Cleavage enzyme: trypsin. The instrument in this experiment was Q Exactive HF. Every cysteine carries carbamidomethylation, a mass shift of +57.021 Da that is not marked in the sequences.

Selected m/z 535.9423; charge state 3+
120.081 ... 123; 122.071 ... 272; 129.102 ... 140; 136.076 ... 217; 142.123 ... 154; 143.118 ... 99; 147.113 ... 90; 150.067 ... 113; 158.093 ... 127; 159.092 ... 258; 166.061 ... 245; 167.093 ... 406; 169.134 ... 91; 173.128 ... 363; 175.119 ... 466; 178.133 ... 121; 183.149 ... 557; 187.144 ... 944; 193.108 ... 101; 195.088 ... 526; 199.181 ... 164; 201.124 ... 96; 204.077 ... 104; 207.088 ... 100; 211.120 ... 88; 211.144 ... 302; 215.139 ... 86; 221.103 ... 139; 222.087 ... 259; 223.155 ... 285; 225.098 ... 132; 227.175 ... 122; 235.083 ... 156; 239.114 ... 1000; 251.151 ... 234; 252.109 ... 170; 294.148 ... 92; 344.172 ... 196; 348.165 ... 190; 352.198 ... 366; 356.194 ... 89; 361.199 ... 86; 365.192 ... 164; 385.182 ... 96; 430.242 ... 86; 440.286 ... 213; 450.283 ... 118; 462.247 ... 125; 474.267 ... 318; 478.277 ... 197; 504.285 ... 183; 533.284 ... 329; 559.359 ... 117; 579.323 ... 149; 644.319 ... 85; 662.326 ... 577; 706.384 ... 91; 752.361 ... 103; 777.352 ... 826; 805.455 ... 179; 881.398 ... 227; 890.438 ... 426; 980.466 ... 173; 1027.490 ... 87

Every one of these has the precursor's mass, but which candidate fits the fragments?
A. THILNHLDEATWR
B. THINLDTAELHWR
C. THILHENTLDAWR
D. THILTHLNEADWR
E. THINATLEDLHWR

Answer: A
Matched b and y ion counts: 11 for A, 6 for B, 4 for C, 4 for D and 4 for E.

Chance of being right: 0.99
Annotation:
- y1, 175.119
- y2, 361.199
- y3, 462.247
- y4, 533.284
- y5, 662.326
- y6, 777.352
- y7, 890.438
- y8, 1027.490
- b2, 239.114
- b3, 352.198
- b5, 579.323
- y1-NH3, 158.093
- y2-NH3, 344.172
- y5-H2O, 644.319
- b2-H2O, 221.103
- a2, 211.120
- int. LNH, 365.192
- int. HILN, 478.277
- W immonium, 159.092